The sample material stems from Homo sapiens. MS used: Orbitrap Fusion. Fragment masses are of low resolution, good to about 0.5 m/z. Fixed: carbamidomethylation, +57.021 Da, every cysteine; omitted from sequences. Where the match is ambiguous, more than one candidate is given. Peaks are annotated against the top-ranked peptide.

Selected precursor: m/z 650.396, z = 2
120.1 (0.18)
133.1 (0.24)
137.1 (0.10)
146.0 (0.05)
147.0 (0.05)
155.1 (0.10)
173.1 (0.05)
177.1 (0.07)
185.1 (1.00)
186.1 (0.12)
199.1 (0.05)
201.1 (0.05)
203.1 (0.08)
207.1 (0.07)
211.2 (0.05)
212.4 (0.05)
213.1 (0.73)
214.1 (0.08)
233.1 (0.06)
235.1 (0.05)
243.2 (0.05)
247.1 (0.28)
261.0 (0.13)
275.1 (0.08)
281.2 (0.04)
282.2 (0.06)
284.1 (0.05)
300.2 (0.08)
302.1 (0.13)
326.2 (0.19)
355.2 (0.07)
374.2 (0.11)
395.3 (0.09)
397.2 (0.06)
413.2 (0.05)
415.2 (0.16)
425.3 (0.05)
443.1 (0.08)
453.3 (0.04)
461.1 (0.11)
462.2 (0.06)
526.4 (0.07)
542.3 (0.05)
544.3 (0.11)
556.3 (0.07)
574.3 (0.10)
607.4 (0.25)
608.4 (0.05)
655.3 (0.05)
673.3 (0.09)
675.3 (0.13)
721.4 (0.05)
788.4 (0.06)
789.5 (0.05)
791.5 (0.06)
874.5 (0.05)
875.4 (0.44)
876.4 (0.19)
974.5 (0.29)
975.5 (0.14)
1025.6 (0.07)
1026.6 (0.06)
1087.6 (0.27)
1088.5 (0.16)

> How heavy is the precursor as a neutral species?
1298.777 Da, where the mass equals 2 times (m/z − 1.00728).

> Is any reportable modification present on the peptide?
Yes, it bears a heavy SILAC label on K11.

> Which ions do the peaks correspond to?
155.1 y1+ +K(+8), 302.1 y2+ +F, 415.2 y3+ +L, 544.3 y4+ +E, 675.3 y5+ +M, 788.4 y6+ +L, 875.4 y7+ +S, 974.5 y8+ +V, 1087.6 y9+ +I, 213.1 b2+ +LV, 326.2 b3+ +I, 425.3 b4+ +V, 137.1 y1-H2O+, 284.1 y2-H2O+, 526.4 y4-H2O+, 607.4 b6-H2O+, 185.1 a2+, 120.1 immonium F, 876.4 y7+ M+1, 975.5 y8+ M+1, 1088.5 y9+ M+1

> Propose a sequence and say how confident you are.
LVIVSLMELFK(+8) - 99%

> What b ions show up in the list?
b2, b3 and b4.

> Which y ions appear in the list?
y1, y2, y3, y4, y5, y6, y7, y8 and y9.